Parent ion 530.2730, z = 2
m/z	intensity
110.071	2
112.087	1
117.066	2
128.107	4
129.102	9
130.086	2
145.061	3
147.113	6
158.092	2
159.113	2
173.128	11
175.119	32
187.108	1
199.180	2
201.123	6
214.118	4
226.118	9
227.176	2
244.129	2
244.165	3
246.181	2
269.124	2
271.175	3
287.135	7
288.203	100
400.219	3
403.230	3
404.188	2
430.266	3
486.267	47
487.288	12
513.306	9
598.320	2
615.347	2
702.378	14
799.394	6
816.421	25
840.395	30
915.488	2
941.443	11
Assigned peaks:
147.11,y1
246.18,y2
430.27,y4
487.29,y5
615.35,y6
702.38,y7
816.42,y8
915.49,y9
145.06,b2
244.13,b3
129.10,y1-H2O
130.09,y1-NH3
598.32,y6-NH3
799.39,y8-NH3
226.12,b3-H2O
117.07,a2
Assignment: GSVNSQGPSVK (near certain)
Modified residues: none | Mass error: -4.0 ppm | Matched intensity: 26% | Backbone bonds with an ion: 8 of 10 | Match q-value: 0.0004 | Observed mass: 1058.531 Da | Stretches of unproven order: G1-S2, P8-S9

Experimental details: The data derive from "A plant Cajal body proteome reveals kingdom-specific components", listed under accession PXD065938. The sample was obtained from Nicotiana benthamiana. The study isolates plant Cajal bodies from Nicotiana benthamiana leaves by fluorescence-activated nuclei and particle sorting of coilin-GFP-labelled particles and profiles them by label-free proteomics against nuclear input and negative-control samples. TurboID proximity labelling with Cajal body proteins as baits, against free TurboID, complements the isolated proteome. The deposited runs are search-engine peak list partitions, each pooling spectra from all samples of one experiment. The sample: material: leaf nuclear fractions and isolated Cajal bodies; extract: fluorescence-activated sorted nuclei and particles, crosslink reversed; method: label-free, Orbitrap Exploris 480, top20 HCD; pooled peak list. Protease for the digest: trypsin. Fragments with a clear isotope pattern were recalculated as singly charged ions.